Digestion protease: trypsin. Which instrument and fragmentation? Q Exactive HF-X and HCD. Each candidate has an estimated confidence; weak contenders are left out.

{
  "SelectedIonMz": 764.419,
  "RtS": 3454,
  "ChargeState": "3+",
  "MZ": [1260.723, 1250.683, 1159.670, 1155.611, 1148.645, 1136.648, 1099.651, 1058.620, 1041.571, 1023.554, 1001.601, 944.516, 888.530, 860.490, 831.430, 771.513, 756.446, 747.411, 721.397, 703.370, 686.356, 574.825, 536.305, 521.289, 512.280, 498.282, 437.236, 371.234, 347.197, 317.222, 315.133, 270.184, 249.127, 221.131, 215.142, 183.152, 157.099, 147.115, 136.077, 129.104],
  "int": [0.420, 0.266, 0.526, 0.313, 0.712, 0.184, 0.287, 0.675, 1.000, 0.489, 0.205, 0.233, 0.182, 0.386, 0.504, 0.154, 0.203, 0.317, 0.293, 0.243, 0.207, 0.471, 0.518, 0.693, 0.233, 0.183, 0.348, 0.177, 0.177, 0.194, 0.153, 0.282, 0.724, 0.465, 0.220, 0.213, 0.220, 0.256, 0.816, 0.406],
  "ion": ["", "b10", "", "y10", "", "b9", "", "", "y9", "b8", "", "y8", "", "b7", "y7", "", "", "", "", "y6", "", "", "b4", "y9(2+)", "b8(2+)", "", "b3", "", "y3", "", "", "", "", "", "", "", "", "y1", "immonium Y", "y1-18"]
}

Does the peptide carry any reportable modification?
None.

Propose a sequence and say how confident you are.
IWHVPNLYLNPLQEQVAEK
Reliability: 0.99